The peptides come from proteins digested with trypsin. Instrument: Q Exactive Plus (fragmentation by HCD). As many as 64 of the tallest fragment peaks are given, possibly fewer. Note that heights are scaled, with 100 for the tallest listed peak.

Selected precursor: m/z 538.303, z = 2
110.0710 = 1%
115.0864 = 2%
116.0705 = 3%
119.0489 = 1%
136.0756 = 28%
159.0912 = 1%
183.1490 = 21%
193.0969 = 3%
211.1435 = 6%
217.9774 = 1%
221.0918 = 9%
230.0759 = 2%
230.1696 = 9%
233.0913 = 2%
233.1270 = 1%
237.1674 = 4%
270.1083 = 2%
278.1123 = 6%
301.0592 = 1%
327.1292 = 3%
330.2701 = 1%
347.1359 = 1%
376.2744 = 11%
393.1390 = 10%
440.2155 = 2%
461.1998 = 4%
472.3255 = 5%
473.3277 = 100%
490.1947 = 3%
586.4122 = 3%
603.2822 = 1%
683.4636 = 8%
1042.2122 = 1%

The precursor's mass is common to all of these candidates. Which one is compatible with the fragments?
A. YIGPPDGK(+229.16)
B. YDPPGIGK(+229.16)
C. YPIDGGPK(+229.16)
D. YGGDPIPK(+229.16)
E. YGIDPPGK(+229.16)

The answer is YGGDPIPK(+229.16), option D. Matched ions (b and y): 1 for A, 1 for B, 3 for C, 9 for D and 2 for E.

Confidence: near certain, 99%
What each peak is:
- 136.0756: Imm-Y
- 183.1490: int PI-CO
- 193.0969: a2
- 211.1435: int PI
- 221.0918: b2
- 230.0759: int GGD
- 230.1696: intact tag
- 270.1083: int GDP
- 278.1123: b3
- 327.1292: int GGDP
- 376.2744: y1
- 393.1390: b4
- 473.3277: y2
- 490.1947: b5
- 586.4122: y3
- 603.2822: b6
- 683.4636: y4